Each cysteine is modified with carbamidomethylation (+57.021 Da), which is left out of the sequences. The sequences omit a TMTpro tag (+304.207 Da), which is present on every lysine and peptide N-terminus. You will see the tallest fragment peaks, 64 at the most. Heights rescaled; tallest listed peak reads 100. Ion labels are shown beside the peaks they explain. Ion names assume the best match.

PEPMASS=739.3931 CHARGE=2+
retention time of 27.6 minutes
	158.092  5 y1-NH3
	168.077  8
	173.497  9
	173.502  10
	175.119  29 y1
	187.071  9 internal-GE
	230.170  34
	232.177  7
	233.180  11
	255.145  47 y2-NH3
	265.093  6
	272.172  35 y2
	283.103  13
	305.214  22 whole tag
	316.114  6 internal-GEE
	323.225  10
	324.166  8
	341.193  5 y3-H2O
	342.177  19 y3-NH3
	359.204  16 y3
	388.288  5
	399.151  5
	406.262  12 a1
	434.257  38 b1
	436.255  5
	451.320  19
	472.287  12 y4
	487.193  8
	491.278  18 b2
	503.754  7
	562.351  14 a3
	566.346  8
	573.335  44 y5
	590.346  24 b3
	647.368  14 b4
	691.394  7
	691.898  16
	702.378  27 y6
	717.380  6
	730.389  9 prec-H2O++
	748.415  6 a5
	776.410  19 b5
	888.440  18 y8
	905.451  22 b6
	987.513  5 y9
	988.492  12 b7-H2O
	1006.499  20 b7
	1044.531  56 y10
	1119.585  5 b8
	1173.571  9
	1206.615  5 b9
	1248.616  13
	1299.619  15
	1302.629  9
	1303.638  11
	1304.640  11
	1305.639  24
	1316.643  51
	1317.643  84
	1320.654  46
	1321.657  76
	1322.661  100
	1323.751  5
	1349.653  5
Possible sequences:
- EGVGEETLSPR (0.99)
Monoisotopic mass: 1476.7745 Da
Bond coverage: 10 of 10
Protein: Cingulin-like 1 (Cgnl1, A0ABK0LKA5)
Residues: 243-253
Taxon: Rattus norvegicus
Order not shown by the fragments: none

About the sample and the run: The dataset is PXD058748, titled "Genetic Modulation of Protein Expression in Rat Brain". Biological source: Rattus norvegicus. The sample: material: whole brain. Protease: trypsin. These are HCD spectra acquired on Orbitrap Fusion.